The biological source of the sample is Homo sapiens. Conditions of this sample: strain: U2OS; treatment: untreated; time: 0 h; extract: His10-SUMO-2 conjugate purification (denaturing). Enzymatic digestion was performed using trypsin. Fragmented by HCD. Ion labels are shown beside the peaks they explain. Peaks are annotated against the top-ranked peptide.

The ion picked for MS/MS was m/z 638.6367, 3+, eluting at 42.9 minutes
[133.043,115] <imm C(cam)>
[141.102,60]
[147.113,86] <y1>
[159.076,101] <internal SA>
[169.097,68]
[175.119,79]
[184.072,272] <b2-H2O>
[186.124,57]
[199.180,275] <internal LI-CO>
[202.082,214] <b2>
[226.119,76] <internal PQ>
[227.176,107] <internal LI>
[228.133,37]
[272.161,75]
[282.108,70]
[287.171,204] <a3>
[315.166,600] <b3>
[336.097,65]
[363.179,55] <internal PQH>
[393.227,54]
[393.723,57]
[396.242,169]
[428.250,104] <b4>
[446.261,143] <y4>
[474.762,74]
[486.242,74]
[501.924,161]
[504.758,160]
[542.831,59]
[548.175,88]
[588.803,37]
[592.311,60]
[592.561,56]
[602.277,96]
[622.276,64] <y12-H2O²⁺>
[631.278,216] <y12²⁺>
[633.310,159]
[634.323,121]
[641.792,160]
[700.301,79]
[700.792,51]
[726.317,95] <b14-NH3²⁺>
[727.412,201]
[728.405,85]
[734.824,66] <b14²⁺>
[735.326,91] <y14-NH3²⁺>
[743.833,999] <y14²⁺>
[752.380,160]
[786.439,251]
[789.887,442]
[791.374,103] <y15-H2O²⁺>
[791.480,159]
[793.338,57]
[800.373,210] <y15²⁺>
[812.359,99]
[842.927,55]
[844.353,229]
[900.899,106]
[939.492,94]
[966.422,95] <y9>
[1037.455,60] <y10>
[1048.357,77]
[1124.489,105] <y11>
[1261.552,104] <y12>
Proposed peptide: [Carbamyl]-SALIPQHSAGC[Carbamidomethyl]DSTPTTK
Estimated confidence: 99%
PTMs: carbamylation on the N-terminus and carbamidomethylation on C11; Elemental formula: C78H128N24O30S; Calculated mass: 1912.8949 Da; Protein's organism: Homo sapiens